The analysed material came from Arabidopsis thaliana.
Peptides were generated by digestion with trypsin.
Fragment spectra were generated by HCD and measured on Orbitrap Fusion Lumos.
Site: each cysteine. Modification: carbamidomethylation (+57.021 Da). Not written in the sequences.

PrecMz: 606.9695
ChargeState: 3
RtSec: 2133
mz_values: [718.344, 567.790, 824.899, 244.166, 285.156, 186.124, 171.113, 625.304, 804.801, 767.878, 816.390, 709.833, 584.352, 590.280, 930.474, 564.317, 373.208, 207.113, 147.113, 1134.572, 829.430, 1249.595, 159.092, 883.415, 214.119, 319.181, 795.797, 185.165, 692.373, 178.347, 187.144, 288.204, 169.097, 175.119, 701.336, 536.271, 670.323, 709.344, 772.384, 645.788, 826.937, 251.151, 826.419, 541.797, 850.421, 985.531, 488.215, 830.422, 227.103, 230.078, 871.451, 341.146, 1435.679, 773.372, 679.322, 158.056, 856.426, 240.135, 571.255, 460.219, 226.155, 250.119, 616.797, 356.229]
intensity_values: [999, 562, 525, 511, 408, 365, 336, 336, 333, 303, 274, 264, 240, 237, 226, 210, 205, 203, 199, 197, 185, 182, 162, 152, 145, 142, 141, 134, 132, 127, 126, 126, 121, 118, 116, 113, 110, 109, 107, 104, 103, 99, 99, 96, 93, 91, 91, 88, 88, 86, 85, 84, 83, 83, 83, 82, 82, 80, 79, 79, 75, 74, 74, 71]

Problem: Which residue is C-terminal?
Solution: The residue is lysine (K).

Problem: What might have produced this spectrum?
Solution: GLNVWDGFTHRYPEK (99%)

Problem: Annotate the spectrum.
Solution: y1 = 147.113; imm. W = 159.092; b2 = 171.113; internal-NV-CO = 186.124; internal-NV = 214.119; internal-PE = 227.103; b3 = 285.156; y3 = 373.208; y4 = 536.271; y9(2+) = 567.790; y10(2+) = 625.304; y5 = 692.373; y11-H2O(2+) = 709.344; y11-NH3(2+) = 709.833; y11(2+) = 718.344; y12(2+) = 767.878; b13(2+) = 772.384; y13-NH3(2+) = 816.390; y13(2+) = 824.899; y6 = 829.430; y7 = 930.474; y9 = 1134.572; y10 = 1249.595; y11 = 1435.679

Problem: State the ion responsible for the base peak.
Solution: Ion: y11(2+). m/z: 718.344. Corresponds to the last 11 residues (WDGFTHRYPEK), charge 2+.

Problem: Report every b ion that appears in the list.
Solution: b2, b3 and b13.

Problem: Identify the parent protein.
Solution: Putative myrosinase 3 (TGG3, Q3E8E5), residues 56 to 70; the same sequence is also encoded elsewhere (other genes: 9).